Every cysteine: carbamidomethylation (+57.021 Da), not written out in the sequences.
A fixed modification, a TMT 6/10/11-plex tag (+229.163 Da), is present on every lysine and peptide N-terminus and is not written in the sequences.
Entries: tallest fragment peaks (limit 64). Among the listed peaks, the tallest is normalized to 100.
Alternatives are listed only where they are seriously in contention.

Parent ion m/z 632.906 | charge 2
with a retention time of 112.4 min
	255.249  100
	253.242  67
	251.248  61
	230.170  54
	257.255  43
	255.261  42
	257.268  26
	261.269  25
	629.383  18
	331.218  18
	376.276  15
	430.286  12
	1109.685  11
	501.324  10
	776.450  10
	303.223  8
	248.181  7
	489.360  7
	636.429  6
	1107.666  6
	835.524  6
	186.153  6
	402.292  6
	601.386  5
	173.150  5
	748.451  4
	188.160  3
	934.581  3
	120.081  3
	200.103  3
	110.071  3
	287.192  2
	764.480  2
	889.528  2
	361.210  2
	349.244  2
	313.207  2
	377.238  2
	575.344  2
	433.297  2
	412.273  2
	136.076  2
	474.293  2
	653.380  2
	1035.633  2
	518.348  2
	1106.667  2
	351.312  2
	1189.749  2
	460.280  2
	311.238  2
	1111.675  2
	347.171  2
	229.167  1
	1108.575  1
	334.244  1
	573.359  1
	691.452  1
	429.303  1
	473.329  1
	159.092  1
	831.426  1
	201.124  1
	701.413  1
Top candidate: TVAQFLK (99%)
Share of listed intensity explained: 30%
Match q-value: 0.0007
From protein: Elongation factor Ts, mitochondrial (TSFM, A0A3Q2C708)
Location: 278-284
Neutral mass: 1263.797 Da
Residues whose order the peaks leave open: none
Peak labels: {"230.170": "cleaved tag", "629.383": "b4", "331.218": "b1", "376.276": "y1", "430.286": "b2", "501.324": "b3", "776.450": "b5", "303.223": "a1", "489.360": "y2", "636.429": "y3", "835.524": "y5", "402.292": "a2", "601.386": "a4", "748.451": "a5", "120.081": "imm(F)", "764.480": "y4", "889.528": "b6", "412.273": "b2-H2O", "347.171": "internal-AQF", "473.329": "a3"}

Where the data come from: Biological source: Cyprinodon variegatus. The sample: run type: fraction series; material: liver; sex: male; TMT mix: 5 ethinyl estradiol 100 ng/L pools and 5 solvent control (DMSO) pools; time: 7 days exposure. The peptides result from digestion with trypsin. Instrument: LTQ Orbitrap Elite.